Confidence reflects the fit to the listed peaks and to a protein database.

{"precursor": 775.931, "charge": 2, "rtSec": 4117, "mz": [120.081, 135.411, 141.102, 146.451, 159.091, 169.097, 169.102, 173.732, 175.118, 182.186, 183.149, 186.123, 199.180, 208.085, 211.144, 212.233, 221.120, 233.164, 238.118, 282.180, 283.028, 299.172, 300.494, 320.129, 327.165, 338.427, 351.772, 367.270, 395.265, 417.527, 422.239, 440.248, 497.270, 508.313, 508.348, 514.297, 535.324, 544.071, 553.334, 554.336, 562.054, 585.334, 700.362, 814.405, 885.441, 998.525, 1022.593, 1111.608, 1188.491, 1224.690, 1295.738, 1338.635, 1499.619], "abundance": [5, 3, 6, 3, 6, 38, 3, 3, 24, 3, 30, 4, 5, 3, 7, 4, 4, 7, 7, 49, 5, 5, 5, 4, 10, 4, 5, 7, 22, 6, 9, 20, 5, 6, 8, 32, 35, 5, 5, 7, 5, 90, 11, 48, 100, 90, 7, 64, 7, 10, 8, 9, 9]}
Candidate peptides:
- GTPALLLANDAPIER [99%]
Modified residues: none | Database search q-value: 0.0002 | Source protein: Outer-membrane lipoprotein carrier protein (lolA, A0A2K8UGR1) | Position in protein: 125-139 | Organism: Candidatus Thiodictyon | Order not shown by the fragments: G1-P3, P12-E14
Matched peaks:
y1	175.118
y4	514.297
y5	585.334
y6	700.362
y7	814.405
y8	885.441
y9	998.525
y10	1111.608
y11	1224.690
y12	1295.738
b4	327.165
b5	440.248
b6	553.334
y4-NH3	497.270
b3-H2O	238.118
b5-H2O	422.239
b6-H2O	535.324
a4	299.172
PA-CO internal	141.102
PA internal	169.097
PI-CO internal	183.149
PI internal	211.144
PAL internal	282.180
PALL internal	395.265
PALLL internal	508.348

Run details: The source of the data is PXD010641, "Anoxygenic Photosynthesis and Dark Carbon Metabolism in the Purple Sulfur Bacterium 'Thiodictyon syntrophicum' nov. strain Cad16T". The sample material stems from Candidatus Thiodictyon syntrophicum str. Cad16. Purple sulfur bacterium str. Cad16T cultures were incubated in dialysis bags in the Lake Cadagno chemocline for three months. Samples were taken during day (light) and night (dark) to compare the proteome by label-free quantitative proteomics. The sample: strain: Cad16T; genome: GCA_002813775.1; material: cells from in situ dialysis bag culture; medium: autotrophic Pfennig's medium II; setting: Lake Cadagno chemocline, in situ. Protease for the digest: trypsin. Acquired on Q Exactive with HCD.